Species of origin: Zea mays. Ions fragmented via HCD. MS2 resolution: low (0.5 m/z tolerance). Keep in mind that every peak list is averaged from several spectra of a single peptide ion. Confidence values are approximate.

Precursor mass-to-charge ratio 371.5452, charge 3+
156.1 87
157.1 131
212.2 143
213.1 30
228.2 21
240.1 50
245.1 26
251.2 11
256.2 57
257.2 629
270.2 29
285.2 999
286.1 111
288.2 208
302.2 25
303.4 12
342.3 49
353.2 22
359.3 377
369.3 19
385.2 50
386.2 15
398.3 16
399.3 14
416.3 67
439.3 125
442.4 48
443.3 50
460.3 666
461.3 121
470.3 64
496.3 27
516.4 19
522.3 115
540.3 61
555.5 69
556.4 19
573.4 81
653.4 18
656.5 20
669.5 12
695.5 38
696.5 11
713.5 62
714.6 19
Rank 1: HFPGTLTAIR
Confidence in the match: very high
Next best: -
Elemental formula: C51H81N15O13
Calculated monoisotopic mass: 1111.6138 Da
Order taken from the database: H1-F2, P3-G4, I9-R10
Interpreted peaks:
157.1 → y1-H2O
257.2 → a2
270.2 → y2-H2O
285.2 → b2
288.2 → y2
342.3 → y3-NH3
359.3 → y3
439.3 → b4
442.4 → y4-H2O
443.3 → y4-NH3
460.3 → y4
461.3 → y4 13C
522.3 → b5-H2O
540.3 → b5
555.5 → y5-H2O
556.4 → y5-H2O 13C
573.4 → y5
656.5 → y6-H2O
713.5 → y7-H2O
714.6 → y7-H2O 13C